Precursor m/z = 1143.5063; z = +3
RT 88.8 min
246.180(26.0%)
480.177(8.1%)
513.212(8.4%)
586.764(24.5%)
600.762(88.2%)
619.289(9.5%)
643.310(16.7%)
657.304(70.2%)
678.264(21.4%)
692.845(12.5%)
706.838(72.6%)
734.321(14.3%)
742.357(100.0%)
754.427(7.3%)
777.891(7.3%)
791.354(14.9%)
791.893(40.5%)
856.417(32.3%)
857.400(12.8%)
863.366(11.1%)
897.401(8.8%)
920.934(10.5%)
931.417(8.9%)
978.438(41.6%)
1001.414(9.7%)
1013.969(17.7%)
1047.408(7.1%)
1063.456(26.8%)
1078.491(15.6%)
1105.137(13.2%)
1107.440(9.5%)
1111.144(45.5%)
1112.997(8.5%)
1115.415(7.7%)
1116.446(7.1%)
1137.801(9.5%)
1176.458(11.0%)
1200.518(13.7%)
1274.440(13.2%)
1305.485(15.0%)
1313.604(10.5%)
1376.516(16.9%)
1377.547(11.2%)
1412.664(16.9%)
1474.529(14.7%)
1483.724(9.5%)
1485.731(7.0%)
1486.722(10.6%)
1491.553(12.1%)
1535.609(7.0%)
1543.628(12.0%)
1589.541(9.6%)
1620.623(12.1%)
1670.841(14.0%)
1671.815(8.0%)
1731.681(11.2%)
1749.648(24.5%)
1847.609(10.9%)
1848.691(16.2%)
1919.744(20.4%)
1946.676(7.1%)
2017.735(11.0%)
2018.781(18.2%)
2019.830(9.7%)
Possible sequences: {"AEAENQAESSAKEEGTVESATTVESTAAAVEGTAC": 0.55}
Measured neutral mass: 3427.497 Da
What each peak is: y5 480.177, b20-NH3(2+) 1001.414

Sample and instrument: Taxonomy: Cricetulus griseus. Experimental condition: strain: CHO-K1 (monoclonal antibody producing); material: cells; medium: SFM-II; treatment: 37 °C (no shift). The proteins underwent trypsin digestion. The mass spectrometer used was Orbitrap Eclipse, with HCD as the fragmentation method.